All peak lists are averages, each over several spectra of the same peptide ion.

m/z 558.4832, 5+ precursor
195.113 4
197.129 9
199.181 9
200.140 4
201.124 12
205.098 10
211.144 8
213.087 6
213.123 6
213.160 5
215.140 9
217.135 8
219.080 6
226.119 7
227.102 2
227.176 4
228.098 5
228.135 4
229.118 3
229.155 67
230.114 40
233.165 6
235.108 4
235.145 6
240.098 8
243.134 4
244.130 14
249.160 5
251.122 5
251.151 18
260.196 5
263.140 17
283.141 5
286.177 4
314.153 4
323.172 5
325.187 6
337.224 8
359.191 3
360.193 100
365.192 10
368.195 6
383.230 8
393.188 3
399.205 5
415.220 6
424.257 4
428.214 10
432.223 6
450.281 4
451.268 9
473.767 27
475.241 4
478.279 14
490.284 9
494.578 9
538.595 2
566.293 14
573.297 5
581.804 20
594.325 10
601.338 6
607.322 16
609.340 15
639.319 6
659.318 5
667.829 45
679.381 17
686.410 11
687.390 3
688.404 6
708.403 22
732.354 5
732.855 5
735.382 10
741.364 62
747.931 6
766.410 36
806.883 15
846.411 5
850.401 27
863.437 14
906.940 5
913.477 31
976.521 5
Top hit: LHNIEQQLLSMFGDTDGKRDAMLR
Estimated confidence: 0.99
Calculated mass: 2787.3796 Da
Explained intensity: 35%
Bond coverage: 15 of 23
Taxon: Escherichia coli
Residues whose order the peaks leave open: L1-H2, T15-D16, G17-D20, A21-R24
Marked peaks: 251.151 [b2] | 359.191 [b6-H2O^2] | 365.192 [b3] | 368.195 [b6^2] | 432.223 [b7^2] | 450.281 [a4] | 473.767 [y8^2] | 478.279 [b4] | 490.284 [y4] | 494.578 [y13^3] | 573.297 [y10-NH3^2] | 581.804 [y10^2] | 607.322 [b5] | 639.319 [y11^2] | 659.318 [y12-NH3^2] | 667.829 [y12^2] | 732.354 [y13-H2O^2] | 732.855 [y13-NH3^2] | 735.382 [b6] | 741.364 [y13^2] | 806.883 [y14^2] | 846.411 [b7-NH3] | 850.401 [y15^2] | 863.437 [b7] | 906.940 [y16^2] | 976.521 [b8]

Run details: Organism: Escherichia coli. Precursor fragmentation: HCD.